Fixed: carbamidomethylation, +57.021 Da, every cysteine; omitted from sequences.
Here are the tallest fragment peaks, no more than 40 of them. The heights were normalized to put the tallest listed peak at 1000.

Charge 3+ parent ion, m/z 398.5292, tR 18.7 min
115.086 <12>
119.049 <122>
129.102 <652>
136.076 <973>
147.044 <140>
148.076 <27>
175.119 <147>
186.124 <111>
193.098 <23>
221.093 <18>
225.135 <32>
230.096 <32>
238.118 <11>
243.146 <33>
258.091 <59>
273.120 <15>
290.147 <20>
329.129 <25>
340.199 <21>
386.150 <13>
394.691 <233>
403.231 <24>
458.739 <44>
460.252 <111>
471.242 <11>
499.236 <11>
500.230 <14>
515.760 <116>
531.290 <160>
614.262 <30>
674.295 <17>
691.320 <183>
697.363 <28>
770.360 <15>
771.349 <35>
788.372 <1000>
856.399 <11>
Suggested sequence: YGGKPCAGLDR - 0.99
Modifications: only the fixed ones
Error: -0.1 ppm
Share of listed intensity explained: 77%
Observed mass: 1192.566 Da
Assignments:
  788.372 y7
  136.076 immonium Y
  394.691 y7++
  691.320 y6
  531.290 y5
  175.119 y1
  515.760 y10++
  460.252 y4
  186.124 int. GK
  258.091 int. PC
  458.739 y8++
  771.349 y7-NH3
  243.146 int. GGK
  230.096 int. PC-CO
  614.262 int. PCAGLD
  329.129 int. PCA
  403.231 y3
  193.098 a2
  340.199 int. GGKP
  290.147 y2
  221.093 b2
  674.295 y6-NH3
  770.360 y7-H2O
  273.120 y2-NH3
  386.150 int. PCAG
  499.236 int. PCAGL

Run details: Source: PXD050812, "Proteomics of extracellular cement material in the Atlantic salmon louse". Sample: Lepeophtheirus salmonis. Cement dissected from adult female lice, SDS-PAGE with colloidal Coomassie, 100 kDa band excised, in-gel reduction, alkylation and trypsin digestion; nanoLC C18 Orbitrap Eclipse with FAIMS, DDA. Conditions of this sample: material: cement (egg string material); time: adult female; extract: SDS-PAGE gel band at 100 kDa. enzyme=trypsin. Recorded with HCD fragmentation (instrument: Orbitrap Eclipse).